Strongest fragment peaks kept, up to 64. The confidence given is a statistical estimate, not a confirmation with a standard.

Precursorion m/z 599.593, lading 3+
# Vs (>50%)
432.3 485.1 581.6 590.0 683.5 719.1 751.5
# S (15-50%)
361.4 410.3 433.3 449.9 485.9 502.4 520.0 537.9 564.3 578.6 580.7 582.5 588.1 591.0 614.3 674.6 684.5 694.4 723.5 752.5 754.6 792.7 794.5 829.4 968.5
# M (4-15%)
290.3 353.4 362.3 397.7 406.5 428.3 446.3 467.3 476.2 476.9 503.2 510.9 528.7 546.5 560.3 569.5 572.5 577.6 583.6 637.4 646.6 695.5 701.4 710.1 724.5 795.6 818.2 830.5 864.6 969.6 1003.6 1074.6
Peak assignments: [(290.3, "y2 +DR"), (361.4, "y3 +A"), (432.3, "y4 +A"), (723.5, "y6 +QY"), (794.5, "y7 +A"), (397.7, "y7 2+"), (968.5, "y8 +C(pam)"), (485.1, "y8 2+"), (614.3, "b5"), (701.4, "b6 +S"), (829.4, "b7 +Q"), (1003.6, "b8 +C(pam)"), (502.4, "b8 2+"), (537.9, "b9 2+ +A"), (683.5, "b11 2+ +QY"), (719.1, "b12 2+ +A"), (754.6, "b13 2+ +A"), (467.3, "b4-H2O"), (362.3, "y3 13C"), (433.3, "y4 13C"), (724.5, "y6 13C"), (795.6, "y7 13C"), (969.6, "y8 13C")]
First choice: HAEFESQC(pam)AQYAADR, probability 90%
Molecular formula: C75H109N23O27S
Share of listed intensity explained: 48%
Bond coverage: 8 of 14
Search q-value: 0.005
Protein match: Neurobeachin (Nbea, Q9EPN1)
Position in protein: 1990-2004
Measured neutral mass: 1795.757 Da
Order not shown by the fragments: H1-E5, Q10-Y11, D14-R15

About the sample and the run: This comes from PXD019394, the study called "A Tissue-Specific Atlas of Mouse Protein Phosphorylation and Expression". The sample originates from Mus musculus. The sample: run type: fraction series; material: brain; extract: whole proteome, in-gel tryptic digest; fraction: 1. Digestion: trypsin. MS instrument: LTQ Orbitrap | fragmentation: CID. The fragment scans are low resolution (about ±0.5 m/z).